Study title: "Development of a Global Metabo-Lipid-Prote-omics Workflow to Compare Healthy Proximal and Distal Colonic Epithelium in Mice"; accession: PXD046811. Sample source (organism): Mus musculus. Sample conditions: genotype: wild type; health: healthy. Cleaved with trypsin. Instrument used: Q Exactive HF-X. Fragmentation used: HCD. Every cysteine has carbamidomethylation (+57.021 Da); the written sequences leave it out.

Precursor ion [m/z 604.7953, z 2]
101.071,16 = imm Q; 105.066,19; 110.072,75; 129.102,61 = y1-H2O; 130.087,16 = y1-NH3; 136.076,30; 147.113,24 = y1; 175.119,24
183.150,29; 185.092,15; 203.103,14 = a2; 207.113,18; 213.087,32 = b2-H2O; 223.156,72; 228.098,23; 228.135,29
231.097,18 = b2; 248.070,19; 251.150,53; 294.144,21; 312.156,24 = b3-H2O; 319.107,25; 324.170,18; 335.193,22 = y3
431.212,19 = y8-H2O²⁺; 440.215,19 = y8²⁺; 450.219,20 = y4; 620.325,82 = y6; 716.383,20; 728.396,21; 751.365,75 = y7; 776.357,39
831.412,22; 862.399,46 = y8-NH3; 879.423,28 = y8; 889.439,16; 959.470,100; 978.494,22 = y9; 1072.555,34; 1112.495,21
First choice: ETVQMGLDTSK
Chance of being right: 0.99
Molecular formula: C49H85N13O20S
Theoretical neutral mass: 1207.5755 Da
Cleavages seen: 7 of 10
Organism: Mus musculus
Neutral mass: 1207.576 Da
Order taken from the database: E1-T2, G6-L7, T9-S10
Probable co-eluting peptide: HIQDLNWQR (2+, m/z 605.31): 175.119: y1, 251.150: b2, 716.383: y5, 831.412: y6, 959.470: y7, 1072.555: y8